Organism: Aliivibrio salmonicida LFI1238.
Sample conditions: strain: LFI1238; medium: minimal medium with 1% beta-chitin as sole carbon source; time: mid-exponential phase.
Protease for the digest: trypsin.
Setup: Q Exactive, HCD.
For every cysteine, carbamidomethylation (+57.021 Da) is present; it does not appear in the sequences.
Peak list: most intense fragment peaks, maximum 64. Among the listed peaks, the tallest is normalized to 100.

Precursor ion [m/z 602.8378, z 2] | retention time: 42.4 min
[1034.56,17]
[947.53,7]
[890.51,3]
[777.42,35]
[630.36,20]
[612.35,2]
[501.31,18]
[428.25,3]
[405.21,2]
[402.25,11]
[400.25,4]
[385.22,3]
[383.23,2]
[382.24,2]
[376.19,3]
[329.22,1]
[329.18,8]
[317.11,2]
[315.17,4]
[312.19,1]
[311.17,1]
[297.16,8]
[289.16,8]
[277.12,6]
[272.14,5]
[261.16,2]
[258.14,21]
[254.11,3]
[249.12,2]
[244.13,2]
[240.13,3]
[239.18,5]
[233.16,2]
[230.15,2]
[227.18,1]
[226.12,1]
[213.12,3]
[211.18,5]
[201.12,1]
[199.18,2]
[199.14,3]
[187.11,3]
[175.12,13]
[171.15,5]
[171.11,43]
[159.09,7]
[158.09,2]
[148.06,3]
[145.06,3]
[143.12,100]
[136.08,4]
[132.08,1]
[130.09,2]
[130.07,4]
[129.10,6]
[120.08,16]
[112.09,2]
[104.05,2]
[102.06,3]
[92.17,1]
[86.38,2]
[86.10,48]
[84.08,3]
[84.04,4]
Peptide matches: {"AVSGLFEVLNR": "99%"}
Mods: none
Theoretical neutral mass: 1203.6612 Da
Error: -0.1 ppm
Intensity explained: 84%
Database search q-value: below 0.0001
Source protein: oligopeptidase A (prlC, B6EP81)
Taxon: Aliivibrio salmonicida
Residues the ladder does not order: A1-V2
Explained peaks: 175.12 = y(1), 289.16 = y(2), 402.25 = y(3), 501.31 = y(4), 630.36 = y(5), 777.42 = y(6), 890.51 = y(7), 947.53 = y(8), 1034.56 = y(9), 171.11 = b(2), 258.14 = b(3), 315.17 = b(4), 428.25 = b(5), 158.09 = y(1)-17, 272.14 = y(2)-17, 385.22 = y(3)-17, 612.35 = y(5)-18, 240.13 = b(3)-18, 297.16 = b(4)-18, 143.12 = a(2), 230.15 = a(3), 400.25 = a(5), 145.06 = internal-SG, 187.11 = internal-VS, 226.12 = internal-VSG-18, 233.16 = internal-LF-28, 244.13 = internal-VSG, 249.12 = internal-FE-28, 261.16 = internal-LF, 277.12 = internal-FE, 376.19 = internal-FEV, 405.21 = internal-SGLF, 84.04 = E-18 immonium, 86.10 = L/I immonium, 102.06 = E immonium, 112.09 = R-17 immonium, 120.08 = F immonium